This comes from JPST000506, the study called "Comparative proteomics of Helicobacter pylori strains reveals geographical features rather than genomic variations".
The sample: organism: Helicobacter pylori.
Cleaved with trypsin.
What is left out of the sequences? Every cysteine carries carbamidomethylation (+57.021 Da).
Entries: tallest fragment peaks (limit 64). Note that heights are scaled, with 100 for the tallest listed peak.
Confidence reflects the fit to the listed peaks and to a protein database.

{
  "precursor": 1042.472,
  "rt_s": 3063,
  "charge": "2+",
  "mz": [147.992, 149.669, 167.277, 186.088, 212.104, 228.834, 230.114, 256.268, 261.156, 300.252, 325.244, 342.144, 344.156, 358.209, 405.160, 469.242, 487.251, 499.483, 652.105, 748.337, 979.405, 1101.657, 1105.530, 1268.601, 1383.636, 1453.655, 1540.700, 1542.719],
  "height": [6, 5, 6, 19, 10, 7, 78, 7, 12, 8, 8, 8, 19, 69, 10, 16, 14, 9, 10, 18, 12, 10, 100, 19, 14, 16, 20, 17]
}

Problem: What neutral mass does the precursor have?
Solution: The expression (m/z − 1.00728) × 2 evaluates to 2082.929 Da.

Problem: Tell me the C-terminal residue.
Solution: Lysine, symbol K.

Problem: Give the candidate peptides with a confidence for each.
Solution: TQNAESANYPFCTIEPNK (99%)

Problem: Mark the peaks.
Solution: 186.088 NA internal, 212.104 b2-H2O, 230.114 b2, 261.156 y2, 344.156 b3, 358.209 y3, 405.160 PFC internal, 469.242 y4-H2O, 487.251 y4, 748.337 PFCTIE internal, 979.405 b9, 1105.530 y9, 1268.601 y10, 1540.700 y13